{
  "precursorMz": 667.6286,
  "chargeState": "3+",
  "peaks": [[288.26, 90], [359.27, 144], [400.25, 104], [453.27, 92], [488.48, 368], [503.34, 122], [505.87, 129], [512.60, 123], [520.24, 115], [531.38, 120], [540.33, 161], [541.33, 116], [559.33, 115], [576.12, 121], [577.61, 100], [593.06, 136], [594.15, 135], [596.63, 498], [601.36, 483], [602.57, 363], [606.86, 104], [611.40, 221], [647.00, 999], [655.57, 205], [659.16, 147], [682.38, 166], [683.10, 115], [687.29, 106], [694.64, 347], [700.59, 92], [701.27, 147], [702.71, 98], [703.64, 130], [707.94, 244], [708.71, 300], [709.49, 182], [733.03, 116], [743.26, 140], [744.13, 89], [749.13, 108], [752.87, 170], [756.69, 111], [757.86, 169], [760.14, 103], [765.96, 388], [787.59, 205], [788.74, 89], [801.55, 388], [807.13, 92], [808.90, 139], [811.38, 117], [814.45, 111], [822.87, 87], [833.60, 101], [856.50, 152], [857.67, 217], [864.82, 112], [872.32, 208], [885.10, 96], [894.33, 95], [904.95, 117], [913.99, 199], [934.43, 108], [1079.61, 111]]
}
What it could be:
- AAASVAS(+79.97)APSS(+79.97)PGGELEALR 0.70
- AAASVASAPS(+79.97)S(+79.97)PGGELEALR 0.10
- AAAS(+79.97)VASAPSS(+79.97)PGGELEALR 0.10
Peak assignments under the best match: y2 (288.26) | y3 (359.27) | b5 (400.25) | y4 (488.48) | b7-H3PO4 (540.33) | y5 (601.36) | b8-H3PO4 (611.40) | y12 2+ (647.00) | y13 2+ (682.38) | b16-H3PO4 2+ (708.71) | y14 2+ (765.96) | y7 (787.59) | y7 M+1 (788.74) | y15 2+ (801.55) | b18 2+ (857.67) | b19 2+ (913.99)

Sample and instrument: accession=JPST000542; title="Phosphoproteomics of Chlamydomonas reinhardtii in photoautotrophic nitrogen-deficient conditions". The protein sample was treated with trypsin for digestion. For these measurements the instrument was LTQ Orbitrap. Low-resolution MS/MS; allow 0.5 m/z on fragment masses.